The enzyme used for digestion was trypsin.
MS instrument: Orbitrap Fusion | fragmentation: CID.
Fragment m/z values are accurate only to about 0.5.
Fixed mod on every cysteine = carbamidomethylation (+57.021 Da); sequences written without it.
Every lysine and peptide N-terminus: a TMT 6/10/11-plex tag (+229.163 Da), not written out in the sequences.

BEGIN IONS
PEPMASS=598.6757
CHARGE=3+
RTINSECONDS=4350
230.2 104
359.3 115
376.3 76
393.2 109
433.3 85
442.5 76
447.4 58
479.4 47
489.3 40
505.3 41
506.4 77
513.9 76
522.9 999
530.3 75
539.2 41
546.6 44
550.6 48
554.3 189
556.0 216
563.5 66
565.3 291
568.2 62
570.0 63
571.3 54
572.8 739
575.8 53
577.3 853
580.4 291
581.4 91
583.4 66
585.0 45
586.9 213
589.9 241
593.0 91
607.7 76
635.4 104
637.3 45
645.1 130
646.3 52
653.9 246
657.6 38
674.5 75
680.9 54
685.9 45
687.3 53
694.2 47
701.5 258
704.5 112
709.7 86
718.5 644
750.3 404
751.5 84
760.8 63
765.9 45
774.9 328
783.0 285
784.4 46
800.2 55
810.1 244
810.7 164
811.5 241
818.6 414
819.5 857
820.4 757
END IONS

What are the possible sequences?
  YLEDKAQELAR (confidence 0.99)

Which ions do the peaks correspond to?
359.3,y3
393.2,b1
506.4,b2
522.9,y7^2
554.3,b5^2
580.4,y8^2
589.9,b6^2
593.0,p-H2O^3
635.4,b3
645.1,y9^2 or b7-H2O^2
653.9,b7^2
687.3,y6
701.5,y10^2
718.5,b8^2
750.3,b4
774.9,b9^2
810.7,b10^2

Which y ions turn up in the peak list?
y3, y6, y7, y8 and y10.

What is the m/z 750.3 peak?
The identity of the m/z 750.3 peak is b4: the first 4 residues (YLED), charge 1+.